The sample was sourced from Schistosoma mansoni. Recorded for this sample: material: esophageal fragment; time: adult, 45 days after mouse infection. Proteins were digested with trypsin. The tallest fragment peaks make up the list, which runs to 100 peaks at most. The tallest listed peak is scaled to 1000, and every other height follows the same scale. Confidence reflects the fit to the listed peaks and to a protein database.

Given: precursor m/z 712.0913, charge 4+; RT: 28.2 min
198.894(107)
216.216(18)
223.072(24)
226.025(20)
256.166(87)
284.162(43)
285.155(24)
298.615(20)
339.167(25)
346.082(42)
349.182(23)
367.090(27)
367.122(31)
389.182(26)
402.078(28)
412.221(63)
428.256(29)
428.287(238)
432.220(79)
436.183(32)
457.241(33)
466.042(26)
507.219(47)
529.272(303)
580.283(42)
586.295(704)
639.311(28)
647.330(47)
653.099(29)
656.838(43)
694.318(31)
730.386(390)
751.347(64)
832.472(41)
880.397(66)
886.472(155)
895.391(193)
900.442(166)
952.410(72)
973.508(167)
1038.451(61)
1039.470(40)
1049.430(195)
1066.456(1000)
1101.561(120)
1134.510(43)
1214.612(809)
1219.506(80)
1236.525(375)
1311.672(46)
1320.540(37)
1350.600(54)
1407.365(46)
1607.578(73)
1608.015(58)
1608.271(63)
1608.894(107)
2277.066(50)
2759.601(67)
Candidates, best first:
* GEEGPRGPDGNP[Oxidation]GIQGPP[Oxidation]GASGVKGP[Oxidation]P[Oxidation]GSR	40%
Observed mass: 2844.336 Da
Assignments: 284.162 int(P[Oxidation]GI); 339.167 int(PP[Oxidation]GA); 412.221 int(P[Oxidation]GIQ); 432.220 y4; 580.283 int(PRGPDG); 647.330 y14-H2O++; 730.386 y7; 886.472 y9; 895.391 b9; 952.410 b10; 973.508 y10; 1049.430 b11-NH3; 1066.456 b11; 1101.561 y12; 1214.612 y13; 1219.506 b13-NH3; 1236.525 b13; 1311.672 y14